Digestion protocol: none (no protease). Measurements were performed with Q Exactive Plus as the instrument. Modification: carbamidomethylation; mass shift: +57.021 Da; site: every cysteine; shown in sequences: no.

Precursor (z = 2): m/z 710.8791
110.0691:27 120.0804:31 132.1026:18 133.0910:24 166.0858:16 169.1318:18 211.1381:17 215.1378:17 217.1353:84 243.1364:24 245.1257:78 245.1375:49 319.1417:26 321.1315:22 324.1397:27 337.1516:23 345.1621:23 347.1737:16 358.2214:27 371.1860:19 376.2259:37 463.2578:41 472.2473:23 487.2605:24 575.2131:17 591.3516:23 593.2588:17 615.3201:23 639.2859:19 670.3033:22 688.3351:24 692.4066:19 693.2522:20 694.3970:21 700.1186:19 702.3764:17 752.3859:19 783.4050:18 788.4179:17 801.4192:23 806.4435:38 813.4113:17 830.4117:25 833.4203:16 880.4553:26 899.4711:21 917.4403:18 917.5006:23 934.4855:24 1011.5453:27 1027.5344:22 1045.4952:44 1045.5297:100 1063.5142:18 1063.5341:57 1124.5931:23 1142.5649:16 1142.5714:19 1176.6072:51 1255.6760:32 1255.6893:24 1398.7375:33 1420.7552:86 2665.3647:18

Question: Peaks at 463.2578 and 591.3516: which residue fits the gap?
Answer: The gap comes to 128.0938. The residue that fits is lysine (K), residue mass 128.0950.

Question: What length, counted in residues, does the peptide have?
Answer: 12 residues long.

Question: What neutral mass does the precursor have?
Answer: 1419.744 Da; that is (m/z − 1.00728) times 2.

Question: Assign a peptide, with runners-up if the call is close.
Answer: LMIEQNTKSPLF, probability 99%

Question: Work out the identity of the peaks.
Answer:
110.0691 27 ?
120.0804 31 imm. F
132.1026 18 ?
133.0910 24 ?
166.0858 16 y1
169.1318 18 ?
211.1381 17 ?
215.1378 17 int. IE-28
217.1353 84 a2
243.1364 24 int. IE
245.1257 78 ?
245.1375 49 ?
319.1417 26 ?
321.1315 22 ?
324.1397 27 ?
337.1516 23 ?
345.1621 23 ?
347.1737 16 ?
358.2214 27 b3
371.1860 19 ?
376.2259 37 y3
463.2578 41 y4
472.2473 23 ?
487.2605 24 b4
575.2131 17 ?
591.3516 23 y5
593.2588 17 ?
615.3201 23 b5
639.2859 19 ?
670.3033 22 ?
688.3351 24 ?
692.4066 19 y6
693.2522 20 ?
694.3970 21 ?
700.1186 19 ?
702.3764 17 prec-17(2+)
752.3859 19 ?
783.4050 18 ?
788.4179 17 y7-18
801.4192 23 ?
806.4435 38 y7
813.4113 17 ?
830.4117 25 b7
833.4203 16 ?
880.4553 26 ?
899.4711 21 ?
917.4403 18 ?
917.5006 23 ?
934.4855 24 y8
1011.5453 27 ?
1027.5344 22 b9-18
1045.4952 44 ?
1045.5297 100 b9
1063.5142 18 ?
1063.5341 57 y9
1124.5931 23 b10-18
1142.5649 16 ?
1142.5714 19 b10
1176.6072 51 y10
1255.6760 32 b11
1255.6893 24 ?
1398.7375 33 ?
1420.7552 86 prec
2665.3647 18 ?

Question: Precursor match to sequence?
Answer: With a calculated m/z of 710.8789, the error comes to +0.3 ppm.